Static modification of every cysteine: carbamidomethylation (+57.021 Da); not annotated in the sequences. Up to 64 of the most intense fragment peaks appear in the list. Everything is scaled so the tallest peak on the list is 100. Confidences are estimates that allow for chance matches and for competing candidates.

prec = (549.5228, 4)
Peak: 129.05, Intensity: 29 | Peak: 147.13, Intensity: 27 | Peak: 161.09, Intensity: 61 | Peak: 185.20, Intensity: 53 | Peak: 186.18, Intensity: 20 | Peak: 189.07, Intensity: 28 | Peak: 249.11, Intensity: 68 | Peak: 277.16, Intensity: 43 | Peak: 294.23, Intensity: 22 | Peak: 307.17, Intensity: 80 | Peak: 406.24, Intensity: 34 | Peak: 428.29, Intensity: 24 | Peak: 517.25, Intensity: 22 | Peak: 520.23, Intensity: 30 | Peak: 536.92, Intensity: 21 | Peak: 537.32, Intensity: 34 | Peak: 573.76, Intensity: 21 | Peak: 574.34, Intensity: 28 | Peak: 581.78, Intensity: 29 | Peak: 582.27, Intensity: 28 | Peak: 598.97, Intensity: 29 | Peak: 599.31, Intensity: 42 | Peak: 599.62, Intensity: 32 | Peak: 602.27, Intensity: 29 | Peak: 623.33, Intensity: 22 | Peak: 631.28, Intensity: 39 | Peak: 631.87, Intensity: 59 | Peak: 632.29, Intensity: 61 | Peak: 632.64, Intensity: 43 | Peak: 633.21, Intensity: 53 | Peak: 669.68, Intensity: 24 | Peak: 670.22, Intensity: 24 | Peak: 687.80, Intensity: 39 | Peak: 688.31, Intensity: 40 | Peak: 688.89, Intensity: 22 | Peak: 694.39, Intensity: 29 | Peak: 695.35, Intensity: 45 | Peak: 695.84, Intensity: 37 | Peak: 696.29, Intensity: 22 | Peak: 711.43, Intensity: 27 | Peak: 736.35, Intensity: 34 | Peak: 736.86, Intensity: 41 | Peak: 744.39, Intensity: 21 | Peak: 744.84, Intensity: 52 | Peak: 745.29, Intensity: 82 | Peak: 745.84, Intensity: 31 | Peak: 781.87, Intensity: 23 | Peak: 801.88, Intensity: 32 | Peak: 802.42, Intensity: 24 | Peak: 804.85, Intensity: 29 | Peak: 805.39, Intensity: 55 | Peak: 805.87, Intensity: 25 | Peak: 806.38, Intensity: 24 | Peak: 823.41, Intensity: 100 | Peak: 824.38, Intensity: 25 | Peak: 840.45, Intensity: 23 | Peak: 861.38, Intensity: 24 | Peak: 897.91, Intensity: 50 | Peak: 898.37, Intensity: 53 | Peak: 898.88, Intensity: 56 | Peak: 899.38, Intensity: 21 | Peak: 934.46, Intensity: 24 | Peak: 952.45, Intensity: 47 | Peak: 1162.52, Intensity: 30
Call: GMIVGEHNRPQDLDLNVCK
Posterior probability: 99%
Molecular formula: C91H151N29O30S2 | Calculated monoisotopic mass: 2194.0623 Da | Mass error: -0.1 ppm | Explained intensity: 27% | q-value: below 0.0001 | Species: Trichodesmium erythraeum | Measured neutral mass: 2194.062 Da
Ion assignments: y1 (147.13); y2 (307.17); y3 (406.24); y4 (520.23); y7 (861.38); y12 2+ (736.86); y13 2+ (805.39); y15 2+ (898.37); y15 3+ (599.31); y16 3+ (632.29); b2 (189.07); b6 2+ (294.23); b14 2+ (781.87); y1-H2O (129.05); a2 (161.09); y13 3+ or b10-H2O 2+ (537.32)

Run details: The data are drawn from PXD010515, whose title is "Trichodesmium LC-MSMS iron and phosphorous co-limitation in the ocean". Organism of origin: Trichodesmium erythraeum IMS101. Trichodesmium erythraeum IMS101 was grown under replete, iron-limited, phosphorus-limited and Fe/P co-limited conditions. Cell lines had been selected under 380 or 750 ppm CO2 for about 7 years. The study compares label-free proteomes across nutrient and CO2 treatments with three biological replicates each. Sample details: strain: IMS101. Proteins were subjected to digestion with trypsin. The instrument in this experiment was Orbitrap Fusion. Fragments were measured at unit resolution, so match them within 0.5 m/z.